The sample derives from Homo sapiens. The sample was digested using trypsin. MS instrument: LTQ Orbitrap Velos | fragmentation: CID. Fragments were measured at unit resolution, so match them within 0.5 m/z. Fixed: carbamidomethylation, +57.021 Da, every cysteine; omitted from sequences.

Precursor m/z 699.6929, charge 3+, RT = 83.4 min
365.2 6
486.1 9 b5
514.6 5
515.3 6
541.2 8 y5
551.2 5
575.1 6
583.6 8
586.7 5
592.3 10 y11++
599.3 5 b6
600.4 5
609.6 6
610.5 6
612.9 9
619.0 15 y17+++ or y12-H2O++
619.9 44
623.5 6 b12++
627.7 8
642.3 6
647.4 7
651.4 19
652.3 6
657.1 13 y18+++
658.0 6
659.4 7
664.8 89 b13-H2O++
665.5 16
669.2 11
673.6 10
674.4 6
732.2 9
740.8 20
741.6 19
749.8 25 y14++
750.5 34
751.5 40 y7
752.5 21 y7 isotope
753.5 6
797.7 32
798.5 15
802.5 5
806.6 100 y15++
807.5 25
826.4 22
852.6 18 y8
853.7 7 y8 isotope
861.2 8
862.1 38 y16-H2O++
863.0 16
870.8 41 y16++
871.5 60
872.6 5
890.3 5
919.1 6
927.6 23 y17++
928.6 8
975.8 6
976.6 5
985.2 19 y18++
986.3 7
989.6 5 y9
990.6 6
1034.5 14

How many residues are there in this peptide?
The peptide has 20 residues.

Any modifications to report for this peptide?
Yes, it is modified: a heavy SILAC label on R20.

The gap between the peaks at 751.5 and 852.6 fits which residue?
Observed difference: 101.1. Matching residue: threonine (T). Residue mass: 101.0.

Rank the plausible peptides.
1. GADLEIEDAHGHTPLTLAAR(+10), probability 0.99

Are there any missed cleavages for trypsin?
There are none.

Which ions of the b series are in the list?
b5, b6 and b12.